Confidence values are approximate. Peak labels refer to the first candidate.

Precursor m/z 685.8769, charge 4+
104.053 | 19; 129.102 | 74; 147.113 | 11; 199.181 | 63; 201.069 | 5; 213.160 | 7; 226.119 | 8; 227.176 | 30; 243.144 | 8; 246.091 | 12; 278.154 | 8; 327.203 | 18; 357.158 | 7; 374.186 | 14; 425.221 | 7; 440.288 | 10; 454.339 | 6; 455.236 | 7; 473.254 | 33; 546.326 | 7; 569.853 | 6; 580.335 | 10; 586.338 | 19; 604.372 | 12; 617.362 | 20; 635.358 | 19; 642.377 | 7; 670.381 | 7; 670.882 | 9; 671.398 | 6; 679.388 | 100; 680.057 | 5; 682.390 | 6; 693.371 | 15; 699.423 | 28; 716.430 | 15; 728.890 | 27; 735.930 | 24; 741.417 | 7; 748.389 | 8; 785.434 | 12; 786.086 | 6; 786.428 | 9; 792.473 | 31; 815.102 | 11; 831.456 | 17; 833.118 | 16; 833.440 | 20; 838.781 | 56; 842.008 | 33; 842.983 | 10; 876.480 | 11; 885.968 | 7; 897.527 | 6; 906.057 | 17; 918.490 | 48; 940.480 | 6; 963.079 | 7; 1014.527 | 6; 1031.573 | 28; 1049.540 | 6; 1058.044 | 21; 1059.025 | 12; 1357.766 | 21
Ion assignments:
104.053: imm. M
129.102: y(1)-H2O
147.113: y(1)
199.181: a(2)
227.176: b(2)
278.154: y(2)
425.221: y(3)
635.358: y(5)
693.371: y(12)^2+
728.890: y(13)^2+
748.389: y(20)^3+
785.434: y(14)^2+
786.086: y(21)^3+
786.428: y(21)^3+ 13C
815.102: y(22)^3+
833.440: y(15)-H2O^2+
838.781: y(23)^3+
876.480: y(24)^3+
885.968: y(16)^2+
1014.527: y(18)^2+
1058.044: y(19)^2+
Candidate: LLASLKSEQSNLAAETGRHVPIFMK
Confidence in the match: 0.99
Theoretical neutral mass: 2739.4742 Da | Intensity explained: 39% | Cleavages seen: 15 of 24 | Neutral mass: 2739.478 Da
Apparently also in the isolation window: MNKVLIPTKLSDVAANTLK/3 at m/z 686.07, with b(2) 246.091, b(3) 374.186, b(4) 473.254, y(5) 546.326, b(5) 586.338, y(6) 617.362, b(6) 699.423, y(7) 716.430, y(8) 831.456, b(8) 897.527, y(9) 918.490, y(10) 1031.573, y(13) 1357.766

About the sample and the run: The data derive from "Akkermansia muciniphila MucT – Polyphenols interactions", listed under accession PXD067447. The biological material was derived from Akkermansia muciniphila ATCC BAA-835. Sample conditions: strain: MucT (ATCC BAA-835); material: cells; medium: basal medium; treatment: vehicle control; time: 12 h. Proteins were subjected to digestion with trypsin. The fragmentation method was HCD, and the measurements were made on Orbitrap Exploris 480.